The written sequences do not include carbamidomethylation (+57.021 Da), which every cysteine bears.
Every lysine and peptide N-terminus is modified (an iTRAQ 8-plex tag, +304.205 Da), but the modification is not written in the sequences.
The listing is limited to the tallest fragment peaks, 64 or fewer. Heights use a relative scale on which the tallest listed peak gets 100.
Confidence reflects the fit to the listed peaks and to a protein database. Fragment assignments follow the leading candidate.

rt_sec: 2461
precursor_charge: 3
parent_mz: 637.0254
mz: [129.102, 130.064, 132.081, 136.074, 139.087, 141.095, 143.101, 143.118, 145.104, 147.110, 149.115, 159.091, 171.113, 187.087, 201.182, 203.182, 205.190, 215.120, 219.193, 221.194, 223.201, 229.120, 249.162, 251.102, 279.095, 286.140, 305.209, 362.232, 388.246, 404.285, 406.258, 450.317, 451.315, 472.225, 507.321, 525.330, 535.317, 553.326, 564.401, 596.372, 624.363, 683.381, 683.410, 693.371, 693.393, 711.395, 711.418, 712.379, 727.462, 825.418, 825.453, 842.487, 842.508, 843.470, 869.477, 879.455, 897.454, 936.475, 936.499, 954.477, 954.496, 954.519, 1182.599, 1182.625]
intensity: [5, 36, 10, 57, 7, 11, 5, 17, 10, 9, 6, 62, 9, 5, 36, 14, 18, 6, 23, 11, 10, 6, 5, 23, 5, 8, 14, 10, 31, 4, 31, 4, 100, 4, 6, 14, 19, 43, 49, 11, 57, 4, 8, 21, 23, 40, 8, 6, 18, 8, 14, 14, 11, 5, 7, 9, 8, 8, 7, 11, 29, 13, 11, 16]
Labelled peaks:
- 451.315: y1 +K
- 564.401: y2 +L
- 727.462: y3 +Y
- 842.487: y4 +D
- 406.258: b1 +T
- 553.326: b2 +F
- 624.363: b3 +A
- 711.395: b4 +S
- 954.496: b6 +WG
- 1182.599: b8 +ID
- 825.453: y4-NH3
- 535.317: b2-H2O
- 879.455: b5-H2O
- 936.475: b6-H2O
- 525.330: a2
- 596.372: a3
- 143.118: int. GI-CO
- 171.113: int. GI
- 251.102: int. DY-CO
- 279.095: int. DY
- 286.140: int. GID
- 136.074: imm Y
- 159.091: imm W
- 305.209: tag ion
Best candidate: TFASWGIDYLK [0.99]
Modified residues: only the fixed ones; Elemental formula: C77[13C]14H137N19[15N]2O23; Theoretical neutral mass: 1908.0607 Da; Intensity explained: 59%; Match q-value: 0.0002; Measured neutral mass: 1908.054 Da

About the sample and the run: This sample is of Arachis hypogaea origin. The sample: run type: fraction series; material: shell; extract: high-pH reversed-phase peptide fraction; itraq channels: mixed treatment conditions. Protease used: trypsin. Mass spectrometer used: TripleTOF 5600.